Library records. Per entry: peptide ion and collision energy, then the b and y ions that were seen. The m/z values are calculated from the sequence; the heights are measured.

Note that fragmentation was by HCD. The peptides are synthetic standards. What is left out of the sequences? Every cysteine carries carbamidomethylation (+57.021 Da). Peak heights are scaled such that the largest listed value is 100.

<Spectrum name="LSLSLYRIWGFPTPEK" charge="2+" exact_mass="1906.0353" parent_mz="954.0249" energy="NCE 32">
<data>
  <p Mz="373.208" i="100" label="y3"/>
  <p Mz="1336.741" i="39" label="b11"/>
  <p Mz="571.309" i="28" label="y5"/>
  <p Mz="1534.842" i="28" label="b13"/>
  <p Mz="147.113" i="19" label="y1"/>
  <p Mz="775.398" i="13" label="y7"/>
  <p Mz="1132.651" i="12" label="b9"/>
  <p Mz="1189.673" i="10" label="b10"/>
  <p Mz="201.123" i="9" label="b2"/>
  <p Mz="276.155" i="8" label="y2"/>
  <p Mz="833.488" i="7" label="b7"/>
  <p Mz="718.377" i="6" label="y6"/>
  <p Mz="853.967" i="6" label="y14²⁺"/>
  <p Mz="946.572" i="6" label="b8"/>
  <p Mz="961.478" i="6" label="y8"/>
  <p Mz="474.256" i="5" label="y4"/>
  <p Mz="1393.726" i="5" label="y11"/>
  <p Mz="897.483" i="4" label="y15²⁺"/>
  <p Mz="401.239" i="3" label="b4"/>
  <p Mz="797.425" i="3" label="y13²⁺"/>
  <p Mz="1074.562" i="3" label="y9"/>
  <p Mz="1593.842" i="3" label="y13"/>
  <p Mz="1760.937" i="3" label="b15"/>
  <p Mz="595.340" i="2" label="b10²⁺"/>
  <p Mz="753.909" i="2" label="y12²⁺"/>
  <p Mz="1230.663" i="2" label="y10"/>
</data>
</Spectrum>

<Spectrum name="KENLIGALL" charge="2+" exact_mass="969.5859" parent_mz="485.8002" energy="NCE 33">
<data>
  <p Mz="726.414" i="100" label="b7"/>
  <p Mz="132.102" i="77" label="y1"/>
  <p Mz="655.377" i="36" label="b6"/>
  <p Mz="245.186" i="32" label="y2"/>
  <p Mz="839.499" i="29" label="b8"/>
  <p Mz="485.272" i="19" label="b4"/>
  <p Mz="598.356" i="18" label="b5"/>
  <p Mz="328.192" i="6" label="b6²⁺"/>
  <p Mz="372.188" i="5" label="b3"/>
  <p Mz="258.145" i="4" label="b2"/>
  <p Mz="299.682" i="3" label="b5²⁺"/>
  <p Mz="373.245" i="2" label="y4"/>
</data>
</Spectrum>

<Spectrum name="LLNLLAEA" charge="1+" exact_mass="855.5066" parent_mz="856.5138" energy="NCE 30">
<data>
  <p Mz="341.218" i="100" label="b3"/>
  <p Mz="454.302" i="42" label="b4"/>
  <p Mz="227.175" i="16" label="b2"/>
  <p Mz="567.386" i="7" label="b5"/>
  <p Mz="638.424" i="7" label="b6"/>
  <p Mz="219.098" i="2" label="y2"/>
  <p Mz="290.135" i="2" label="y3"/>
  <p Mz="403.219" i="1" label="y4"/>
</data>
</Spectrum>

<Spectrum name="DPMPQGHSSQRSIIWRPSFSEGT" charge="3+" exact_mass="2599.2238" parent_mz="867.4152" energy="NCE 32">
<data>
  <p Mz="1129.059" i="100" label="y20²⁺"/>
  <p Mz="213.087" i="37" label="b2"/>
  <p Mz="1016.503" i="30" label="y18²⁺"/>
  <p Mz="1080.533" i="12" label="y19²⁺"/>
  <p Mz="919.463" i="11" label="y16²⁺"/>
  <p Mz="344.127" i="10" label="b3"/>
  <p Mz="987.993" i="10" label="y17²⁺"/>
  <p Mz="1194.579" i="10" label="y21²⁺"/>
  <p Mz="724.315" i="5" label="y7"/>
  <p Mz="120.066" i="4" label="y1"/>
  <p Mz="875.947" i="4" label="y15²⁺"/>
  <p Mz="177.087" i="3" label="y2"/>
  <p Mz="1066.495" i="3" label="y9"/>
  <p Mz="1179.579" i="3" label="y10"/>
  <p Mz="768.402" i="2" label="y13²⁺"/>
  <p Mz="441.180" i="1" label="b4"/>
  <p Mz="832.431" i="1" label="y14²⁺"/>
  <p Mz="880.416" i="1" label="y8"/>
</data>
</Spectrum>

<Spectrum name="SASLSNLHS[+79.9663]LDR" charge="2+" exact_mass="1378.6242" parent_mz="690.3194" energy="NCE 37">
<data>
  <p Mz="175.119" i="100" label="y1"/>
  <p Mz="159.076" i="94" label="b2"/>
  <p Mz="246.108" i="90" label="b3"/>
  <p Mz="403.230" i="58" label="y3"/>
  <p Mz="511.227" i="20" label="y8²⁺"/>
  <p Mz="290.146" i="19" label="y2"/>
  <p Mz="570.228" i="16" label="y4"/>
  <p Mz="1021.446" i="15" label="y8"/>
  <p Mz="934.414" i="12" label="y7"/>
  <p Mz="611.285" i="10" label="y10²⁺"/>
  <p Mz="359.193" i="8" label="b4"/>
  <p Mz="446.225" i="8" label="b5"/>
  <p Mz="410.689" i="6" label="y6²⁺"/>
  <p Mz="673.352" i="6" label="b7"/>
</data>
</Spectrum>

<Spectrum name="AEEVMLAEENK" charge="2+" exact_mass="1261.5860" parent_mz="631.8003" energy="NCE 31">
<data>
  <p Mz="201.087" i="100" label="b2"/>
  <p Mz="330.130" i="85" label="b3"/>
  <p Mz="834.403" i="79" label="y7"/>
  <p Mz="590.278" i="54" label="y5"/>
  <p Mz="703.362" i="50" label="y6"/>
  <p Mz="429.198" i="33" label="b4"/>
  <p Mz="1062.514" i="32" label="y9"/>
  <p Mz="933.471" i="31" label="y8"/>
  <p Mz="147.113" i="23" label="y1"/>
  <p Mz="261.156" i="21" label="y2"/>
  <p Mz="519.241" i="21" label="y4"/>
  <p Mz="390.198" i="14" label="y3"/>
  <p Mz="560.238" i="5" label="b5"/>
  <p Mz="673.323" i="4" label="b6"/>
  <p Mz="1191.556" i="2" label="y10"/>
</data>
</Spectrum>

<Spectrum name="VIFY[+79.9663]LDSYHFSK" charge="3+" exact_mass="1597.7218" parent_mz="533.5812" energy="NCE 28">
<data>
  <p Mz="693.792" i="100" label="y10²⁺"/>
  <p Mz="996.479" i="42" label="y8"/>
  <p Mz="883.394" i="30" label="y7"/>
  <p Mz="147.113" i="14" label="y1"/>
  <p Mz="518.272" i="14" label="y4"/>
  <p Mz="213.160" i="13" label="b2"/>
  <p Mz="620.258" i="12" label="y9²⁺"/>
  <p Mz="768.367" i="11" label="y6"/>
  <p Mz="750.334" i="10" label="y11²⁺"/>
  <p Mz="1239.508" i="10" label="y9"/>
  <p Mz="234.145" i="9" label="y2"/>
  <p Mz="381.213" i="9" label="y3"/>
</data>
</Spectrum>

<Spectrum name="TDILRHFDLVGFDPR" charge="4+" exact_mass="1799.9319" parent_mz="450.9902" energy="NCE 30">
<data>
  <p Mz="272.172" i="100" label="y2"/>
  <p Mz="499.756" i="84" label="b8²⁺"/>
  <p Mz="556.298" i="31" label="b9²⁺"/>
  <p Mz="591.289" i="13" label="y5"/>
  <p Mz="634.343" i="12" label="b11²⁺"/>
  <p Mz="175.119" i="8" label="y1"/>
  <p Mz="387.199" i="6" label="y3"/>
  <p Mz="217.082" i="3" label="b2"/>
  <p Mz="267.637" i="3" label="y4²⁺"/>
  <p Mz="333.507" i="3" label="b8³⁺"/>
  <p Mz="605.833" i="3" label="b10²⁺"/>
  <p Mz="998.505" i="3" label="b8"/>
  <p Mz="136.589" i="2" label="y2²⁺"/>
  <p Mz="442.243" i="2" label="b7²⁺"/>
  <p Mz="534.267" i="2" label="y4"/>
  <p Mz="736.410" i="2" label="b6"/>
  <p Mz="194.103" i="1" label="y3²⁺"/>
  <p Mz="330.166" i="1" label="b3"/>
  <p Mz="368.709" i="1" label="b6²⁺"/>
  <p Mz="599.351" i="1" label="b5"/>
</data>
</Spectrum>